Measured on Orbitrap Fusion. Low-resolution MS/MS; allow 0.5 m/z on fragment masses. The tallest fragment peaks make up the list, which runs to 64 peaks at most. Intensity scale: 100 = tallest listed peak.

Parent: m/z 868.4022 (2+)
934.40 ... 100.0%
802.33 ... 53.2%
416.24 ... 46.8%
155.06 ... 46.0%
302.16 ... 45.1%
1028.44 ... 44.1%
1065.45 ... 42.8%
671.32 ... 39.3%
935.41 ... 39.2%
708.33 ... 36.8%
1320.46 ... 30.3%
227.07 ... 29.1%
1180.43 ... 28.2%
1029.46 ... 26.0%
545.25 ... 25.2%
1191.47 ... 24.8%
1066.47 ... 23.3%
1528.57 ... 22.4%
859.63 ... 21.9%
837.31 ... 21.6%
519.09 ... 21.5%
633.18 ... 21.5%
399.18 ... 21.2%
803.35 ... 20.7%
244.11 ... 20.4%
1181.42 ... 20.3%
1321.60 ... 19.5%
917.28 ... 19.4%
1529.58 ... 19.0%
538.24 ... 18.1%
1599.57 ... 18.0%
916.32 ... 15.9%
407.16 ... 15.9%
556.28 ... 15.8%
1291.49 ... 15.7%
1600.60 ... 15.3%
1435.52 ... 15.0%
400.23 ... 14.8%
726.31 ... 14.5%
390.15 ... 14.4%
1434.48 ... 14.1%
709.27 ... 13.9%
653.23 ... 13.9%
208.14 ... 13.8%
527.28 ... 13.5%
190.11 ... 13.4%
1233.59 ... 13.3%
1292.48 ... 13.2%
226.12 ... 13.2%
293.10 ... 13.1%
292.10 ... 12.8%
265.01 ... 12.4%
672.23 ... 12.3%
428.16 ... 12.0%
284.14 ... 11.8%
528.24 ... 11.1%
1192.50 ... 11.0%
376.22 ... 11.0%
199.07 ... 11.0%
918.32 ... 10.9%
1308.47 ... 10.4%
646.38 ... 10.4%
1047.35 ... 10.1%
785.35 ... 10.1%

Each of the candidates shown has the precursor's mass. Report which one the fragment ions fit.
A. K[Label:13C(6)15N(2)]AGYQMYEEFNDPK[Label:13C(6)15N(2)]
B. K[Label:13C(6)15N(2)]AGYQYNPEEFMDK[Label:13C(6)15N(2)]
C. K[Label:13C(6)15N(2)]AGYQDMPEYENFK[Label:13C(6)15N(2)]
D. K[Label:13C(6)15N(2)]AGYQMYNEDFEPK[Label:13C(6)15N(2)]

Best fit: C
Count the b and y ions that match: 9 for A, 9 for B, 22 for C and 10 for D.

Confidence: 99%
Fragment assignments: 155.06 [y1] | 302.16 [y2] | 416.24 [y3] | 545.25 [y4] | 708.33 [y5] | 837.31 [y6] | 934.40 [y7] | 1065.45 [y8] | 1180.43 [y9] | 1308.47 [y10] | 1528.57 [y12] | 1599.57 [y13] | 208.14 [b2] | 265.01 [b3] | 428.16 [b4] | 556.28 [b5] | 671.32 [b6] | 802.33 [b7] | 1028.44 [b9] | 1191.47 [b10] | 1320.46 [b11] | 1434.48 [b12] | 284.14 [y2-H2O] | 399.18 [y3-NH3] | 527.28 [y4-H2O] | 1291.49 [y10-NH3] | 190.11 [b2-H2O] | 538.24 [b5-H2O] | 653.23 [b6-H2O] | 785.35 [b7-NH3] | 859.63 [precursor-H2O 2+] | 672.23 [b6 13C] | 709.27 [y5 13C] | 803.35 [b7 13C] | 935.41 [y7 13C] | 1029.46 [b9 13C] | 1066.47 [y8 13C] | 1181.42 [y9 13C] | 1192.50 [b10 13C] | 1292.48 [y10-NH3 13C] | 1321.60 [b11 13C] | 1435.52 [b12 13C] | 1529.58 [y12 13C] | 1600.60 [y13 13C]